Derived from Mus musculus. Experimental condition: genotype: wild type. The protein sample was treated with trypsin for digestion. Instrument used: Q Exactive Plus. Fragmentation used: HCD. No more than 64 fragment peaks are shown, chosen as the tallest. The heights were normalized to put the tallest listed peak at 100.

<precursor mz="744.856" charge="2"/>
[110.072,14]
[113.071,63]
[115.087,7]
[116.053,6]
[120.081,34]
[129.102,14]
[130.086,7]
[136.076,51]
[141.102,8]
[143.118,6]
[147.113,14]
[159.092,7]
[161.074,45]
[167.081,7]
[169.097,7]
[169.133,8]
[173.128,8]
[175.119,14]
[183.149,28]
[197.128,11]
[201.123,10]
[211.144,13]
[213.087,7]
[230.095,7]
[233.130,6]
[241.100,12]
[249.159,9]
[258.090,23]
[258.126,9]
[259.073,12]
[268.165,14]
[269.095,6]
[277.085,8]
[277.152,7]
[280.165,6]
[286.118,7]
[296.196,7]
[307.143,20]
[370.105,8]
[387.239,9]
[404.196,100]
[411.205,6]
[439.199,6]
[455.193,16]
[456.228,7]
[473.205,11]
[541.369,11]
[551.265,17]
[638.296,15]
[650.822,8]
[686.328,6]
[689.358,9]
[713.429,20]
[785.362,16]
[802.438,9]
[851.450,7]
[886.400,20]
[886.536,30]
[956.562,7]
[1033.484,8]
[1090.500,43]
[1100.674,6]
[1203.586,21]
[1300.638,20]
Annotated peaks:
imm. F	120.081
y1-H2O+	129.102
y1-NH3+	130.086
y1+	147.113
a1+	161.074
internal PL-CO	183.149
internal PL	211.144
internal PC[Carbamidomethyl]-CO	230.095
internal PC[Carbamidomethyl]	258.090
a2+	258.126
internal PLG	268.165
b2+	286.118
y2+	307.143
y3+	404.196
b4+	456.228
y4+	551.265
y5+	638.296
y11++	650.822
b6-H2O+	686.328
y6+	785.362
y8+	1033.484
y9+	1090.500
y10+	1203.586
y11+	1300.638
Sequence: [Carbamidomethyl]-MPLGFTFSFPC[Carbamidomethyl]K - moderate, 80% or M[Carbamidomethyl]PLGFTFSFPC[Carbamidomethyl]K - very weak, 10%
Same sequence; the site is what is uncertain.
From protein: Hexokinase-1 (Hk1, P17710); Organism: Mus musculus; Observed mass: 1487.697 Da